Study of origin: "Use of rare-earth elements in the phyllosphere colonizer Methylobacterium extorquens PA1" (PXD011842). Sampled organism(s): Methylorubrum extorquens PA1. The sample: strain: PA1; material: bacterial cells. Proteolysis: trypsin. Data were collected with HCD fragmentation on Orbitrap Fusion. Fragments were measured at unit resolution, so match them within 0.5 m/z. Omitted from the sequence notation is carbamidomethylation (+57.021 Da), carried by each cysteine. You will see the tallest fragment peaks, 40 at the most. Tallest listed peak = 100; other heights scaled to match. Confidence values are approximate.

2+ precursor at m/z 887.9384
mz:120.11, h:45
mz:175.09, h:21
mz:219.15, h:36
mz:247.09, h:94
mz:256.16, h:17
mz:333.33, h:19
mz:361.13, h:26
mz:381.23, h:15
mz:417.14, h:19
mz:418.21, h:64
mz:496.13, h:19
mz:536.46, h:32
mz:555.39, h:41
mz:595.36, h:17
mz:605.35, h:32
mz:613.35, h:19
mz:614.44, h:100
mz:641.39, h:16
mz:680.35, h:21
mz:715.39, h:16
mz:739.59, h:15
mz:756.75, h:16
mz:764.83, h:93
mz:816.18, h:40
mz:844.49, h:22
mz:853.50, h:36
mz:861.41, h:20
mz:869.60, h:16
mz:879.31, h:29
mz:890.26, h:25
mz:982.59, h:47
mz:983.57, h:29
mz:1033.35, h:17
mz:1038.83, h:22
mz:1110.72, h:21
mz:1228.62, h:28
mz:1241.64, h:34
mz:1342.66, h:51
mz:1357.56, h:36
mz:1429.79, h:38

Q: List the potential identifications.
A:
* FVVSTMQENALHGWR	99%

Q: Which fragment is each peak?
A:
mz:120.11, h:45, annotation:n/a
mz:175.09, h:21, annotation:y(1)
mz:219.15, h:36, annotation:a(2)
mz:247.09, h:94, annotation:b(2)
mz:256.16, h:17, annotation:n/a
mz:333.33, h:19, annotation:n/a
mz:361.13, h:26, annotation:y(2)
mz:381.23, h:15, annotation:n/a
mz:417.14, h:19, annotation:n/a
mz:418.21, h:64, annotation:y(3)
mz:496.13, h:19, annotation:n/a
mz:536.46, h:32, annotation:n/a
mz:555.39, h:41, annotation:y(4)
mz:595.36, h:17, annotation:n/a
mz:605.35, h:32, annotation:n/a
mz:613.35, h:19, annotation:n/a
mz:614.44, h:100, annotation:n/a
mz:641.39, h:16, annotation:n/a
mz:680.35, h:21, annotation:n/a
mz:715.39, h:16, annotation:y(12)^2
mz:739.59, h:15, annotation:y(6)
mz:756.75, h:16, annotation:n/a
mz:764.83, h:93, annotation:y(13)^2
mz:816.18, h:40, annotation:n/a
mz:844.49, h:22, annotation:n/a
mz:853.50, h:36, annotation:y(7)
mz:861.41, h:20, annotation:n/a
mz:869.60, h:16, annotation:n/a
mz:879.31, h:29, annotation:precursor-18^2
mz:890.26, h:25, annotation:n/a
mz:982.59, h:47, annotation:y(8)
mz:983.57, h:29, annotation:y(8)+i
mz:1033.35, h:17, annotation:n/a
mz:1038.83, h:22, annotation:n/a
mz:1110.72, h:21, annotation:y(9)
mz:1228.62, h:28, annotation:n/a
mz:1241.64, h:34, annotation:y(10)
mz:1342.66, h:51, annotation:y(11)
mz:1357.56, h:36, annotation:b(12)
mz:1429.79, h:38, annotation:y(12)